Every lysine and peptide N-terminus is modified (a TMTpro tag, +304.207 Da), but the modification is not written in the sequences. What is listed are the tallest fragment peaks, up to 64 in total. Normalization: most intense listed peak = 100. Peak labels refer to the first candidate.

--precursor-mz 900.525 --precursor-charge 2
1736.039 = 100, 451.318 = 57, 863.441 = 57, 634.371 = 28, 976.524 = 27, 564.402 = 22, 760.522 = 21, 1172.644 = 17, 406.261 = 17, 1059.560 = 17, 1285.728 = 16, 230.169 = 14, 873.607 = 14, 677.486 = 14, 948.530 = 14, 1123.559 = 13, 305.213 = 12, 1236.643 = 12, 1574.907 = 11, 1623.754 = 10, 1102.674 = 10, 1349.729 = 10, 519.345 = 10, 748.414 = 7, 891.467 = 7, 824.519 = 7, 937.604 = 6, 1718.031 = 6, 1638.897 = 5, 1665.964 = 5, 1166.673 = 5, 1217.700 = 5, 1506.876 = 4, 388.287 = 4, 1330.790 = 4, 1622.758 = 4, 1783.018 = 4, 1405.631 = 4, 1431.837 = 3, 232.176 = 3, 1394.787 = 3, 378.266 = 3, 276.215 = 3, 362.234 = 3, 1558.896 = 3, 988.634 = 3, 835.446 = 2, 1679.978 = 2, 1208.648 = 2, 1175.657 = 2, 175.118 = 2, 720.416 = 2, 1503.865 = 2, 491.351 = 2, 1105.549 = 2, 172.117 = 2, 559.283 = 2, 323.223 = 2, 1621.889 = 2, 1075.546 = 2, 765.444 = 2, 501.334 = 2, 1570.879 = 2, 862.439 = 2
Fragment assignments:
mz,ion
305.21,cleaved tag
378.27,a(1)
406.26,b(1)
451.32,y(1)
491.35,a(2)
501.33,b(2)-H2O
519.35,b(2)
564.40,y(2)
634.37,b(3)
677.49,y(3)
720.42,a(4)
748.41,b(4)
760.52,y(4)-CH4SO
824.52,y(4)
835.45,a(5)
863.44,b(5)
873.61,y(5)-CH4SO
937.60,y(5)
948.53,a(6)
976.52,b(6)
988.63,y(6)-CH4SO
1059.56,b(7)-CH4SO
1102.67,y(7)-CH4SO
1105.55,b(7)-H2O
1123.56,b(7)
1166.67,y(7)
1172.64,b(8)-CH4SO
1208.65,a(8)
1217.70,y(8)-CH4SO
1236.64,b(8)
1285.73,b(9)-CH4SO
1330.79,y(9)-CH4SO
1349.73,b(9)
1394.79,y(9)
Proposed sequence: TLDNDIM[Oxidation]LIK
Match confidence: confident
Other contenders: none
Mods: oxidation on M7
Calculated monoisotopic mass: 1799.0360 Da
Explained intensity: 67%
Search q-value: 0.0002
Observed mass: 1799.035 Da

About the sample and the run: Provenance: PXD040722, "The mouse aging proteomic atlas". The sample under study is from Mus musculus. Conditions of this sample: strain: C57BL/6J; genotype: wild type; mixed in run: ages 6, 15, 24 and 30 months. Digestion was done with trypsin. The mass spectrometer used for acquisition was Orbitrap Fusion Lumos.